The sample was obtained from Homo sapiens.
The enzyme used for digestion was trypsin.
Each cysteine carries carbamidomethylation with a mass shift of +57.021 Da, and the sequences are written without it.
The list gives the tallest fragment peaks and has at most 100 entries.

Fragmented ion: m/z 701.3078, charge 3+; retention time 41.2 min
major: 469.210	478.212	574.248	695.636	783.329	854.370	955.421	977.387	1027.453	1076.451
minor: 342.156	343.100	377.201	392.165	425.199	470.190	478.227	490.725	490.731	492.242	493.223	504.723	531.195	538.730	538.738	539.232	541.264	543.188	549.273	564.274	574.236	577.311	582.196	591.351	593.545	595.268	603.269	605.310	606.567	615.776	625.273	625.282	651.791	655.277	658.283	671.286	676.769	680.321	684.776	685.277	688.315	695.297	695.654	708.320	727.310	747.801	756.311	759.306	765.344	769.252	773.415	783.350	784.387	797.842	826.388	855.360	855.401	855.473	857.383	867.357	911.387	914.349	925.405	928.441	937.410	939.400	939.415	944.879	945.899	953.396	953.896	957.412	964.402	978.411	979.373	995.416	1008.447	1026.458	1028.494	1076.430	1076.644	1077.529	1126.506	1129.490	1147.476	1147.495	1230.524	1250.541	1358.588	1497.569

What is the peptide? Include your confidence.
1. PVGPEDMGATAVY(ph)ELDTEK, 0.99

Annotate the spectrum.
{"y3+": 377.201, "y5+": 605.310, "y7+": 977.387, "y8+": 1076.451, "y8++": 538.730, "y9+": 1147.495, "y9++": 574.248, "y17++": 953.396, "b6+": 595.268, "b8+": 783.329, "b9+": 854.370, "b10+": 955.421, "b11+": 1026.458, "b14+": 1497.569, "y9-H2O+": 1129.490, "y10-H2O+": 1230.524, "y10-H2O++": 615.776, "y11-NH3++": 651.791, "y12-H2O+": 1358.588, "y15-H2O++": 867.357, "y17-NH3++": 944.879, "b10-H2O+": 937.410, "b11-H2O+": 1008.447, "precursor-H2O+++": 695.297, "precursor-NH3+++": 695.636, "internal-AVY(ph)E": 543.188, "y8++ isotope": 539.232, "y17++ isotope": 953.896}

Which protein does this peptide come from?
E3 ubiquitin-protein ligase RNF113A (RNF113A, O15541), residues 108 to 126.

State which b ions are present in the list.
b6, b8, b9, b10, b11 and b14.

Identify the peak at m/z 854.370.
Peak at m/z 854.370, assigned b9+: the first 9 residues (PVGPEDMGA), charge 1+.

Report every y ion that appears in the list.
y3, y5, y7, y8, y9 and y17.